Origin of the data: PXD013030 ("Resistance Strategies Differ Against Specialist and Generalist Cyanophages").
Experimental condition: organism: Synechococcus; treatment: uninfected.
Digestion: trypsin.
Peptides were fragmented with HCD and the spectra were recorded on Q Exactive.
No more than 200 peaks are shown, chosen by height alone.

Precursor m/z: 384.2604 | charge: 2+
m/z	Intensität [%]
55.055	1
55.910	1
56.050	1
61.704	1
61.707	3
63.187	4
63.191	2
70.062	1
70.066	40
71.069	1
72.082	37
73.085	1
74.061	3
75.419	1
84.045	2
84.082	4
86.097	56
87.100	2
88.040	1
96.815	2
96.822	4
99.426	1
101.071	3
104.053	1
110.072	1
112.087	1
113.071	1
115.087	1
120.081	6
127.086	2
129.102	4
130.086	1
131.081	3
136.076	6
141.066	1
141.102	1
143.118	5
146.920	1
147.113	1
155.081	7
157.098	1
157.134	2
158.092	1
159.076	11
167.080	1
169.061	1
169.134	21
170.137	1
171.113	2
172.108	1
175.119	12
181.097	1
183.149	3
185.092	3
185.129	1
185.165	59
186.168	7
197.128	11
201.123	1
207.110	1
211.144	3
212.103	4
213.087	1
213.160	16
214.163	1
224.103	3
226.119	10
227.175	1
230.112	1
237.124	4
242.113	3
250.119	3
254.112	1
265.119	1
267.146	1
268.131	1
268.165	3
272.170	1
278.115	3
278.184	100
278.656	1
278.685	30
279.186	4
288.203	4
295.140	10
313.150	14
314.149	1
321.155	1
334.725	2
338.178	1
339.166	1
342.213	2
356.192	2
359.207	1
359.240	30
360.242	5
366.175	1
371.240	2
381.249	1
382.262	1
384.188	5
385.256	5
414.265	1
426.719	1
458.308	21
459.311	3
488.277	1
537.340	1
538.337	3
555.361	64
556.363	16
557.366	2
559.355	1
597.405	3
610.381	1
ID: VLPVALR
ID confidence: secure
PTMs: none
Molecular formula: C36H66N10O8
Calculated monoisotopic mass: 766.5065 Da
Precursor error: -0.3 ppm
Intensity explained: 76%
Cleavages seen: 6 of 6
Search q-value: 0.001
Neutral mass: 766.506 Da
Residues whose order the peaks leave open: none
Ions assigned:
ion	m/z
P immonium	70.066
P immonium M+1	71.069
V immonium	72.082
V immonium M+1	73.085
L/I immonium	86.097
L/I immonium M+1	87.100
R-NH3 immonium	112.087
internal-VA-CO	143.118
internal-AL-CO	157.134
y1-NH3	158.092
internal-PV-CO	169.134
internal-PV-CO M+1	170.137
internal-VA	171.113
y1	175.119
internal-LP-CO	183.149
internal-AL	185.129
a2	185.165
a2 M+1	186.168
internal-PV	197.128
internal-LP	211.144
b2	213.160
b2 M+1	214.163
internal-PVA	268.165
y5++	278.184
y5++ M+1	278.685
y5++ M+2	279.186
y2	288.203
y6++	334.725
y3-NH3	342.213
y3	359.240
y3 M+1	360.242
internal-LPVA	381.249
y4	458.308
y4 M+1	459.311
y5-NH3	538.337
y5	555.361
y5 M+1	556.363
y5 M+2	557.366